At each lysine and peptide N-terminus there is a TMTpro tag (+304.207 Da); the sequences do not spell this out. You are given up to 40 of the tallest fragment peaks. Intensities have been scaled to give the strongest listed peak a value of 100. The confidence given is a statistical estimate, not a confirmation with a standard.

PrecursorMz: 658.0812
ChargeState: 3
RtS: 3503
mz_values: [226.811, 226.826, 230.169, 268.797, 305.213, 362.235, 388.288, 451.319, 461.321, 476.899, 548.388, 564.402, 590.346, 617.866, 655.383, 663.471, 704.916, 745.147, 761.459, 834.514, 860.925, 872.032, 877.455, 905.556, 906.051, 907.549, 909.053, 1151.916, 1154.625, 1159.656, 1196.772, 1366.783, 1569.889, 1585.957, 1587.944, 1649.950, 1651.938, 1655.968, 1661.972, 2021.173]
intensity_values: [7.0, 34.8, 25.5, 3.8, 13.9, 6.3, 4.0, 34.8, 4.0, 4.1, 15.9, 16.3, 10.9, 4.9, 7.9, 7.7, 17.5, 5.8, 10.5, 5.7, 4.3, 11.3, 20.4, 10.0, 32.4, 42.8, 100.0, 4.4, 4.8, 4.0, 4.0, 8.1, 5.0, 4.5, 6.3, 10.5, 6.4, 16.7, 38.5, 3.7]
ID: GVETADKVLK - 99%
Modifications: only the fixed ones | Monoisotopic mass: 1971.2186 Da | Precursor mass error: +1.6 ppm | Share of listed intensity explained: 28% | Neutral mass: 1971.222 Da | Residues whose order the peaks leave open: V2-E3, T4-D6
Peak annotations: y1 451.319; y2 564.402; y3 663.471; y4(2+) 548.388; b1 362.235; b3 590.346; b6 877.455; b7(2+) 655.383; b8(2+) 704.916; b9(2+) 761.459; tag ion 305.213

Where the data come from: Protein digestion was performed with trypsin. Acquisition was done on Orbitrap Fusion Lumos.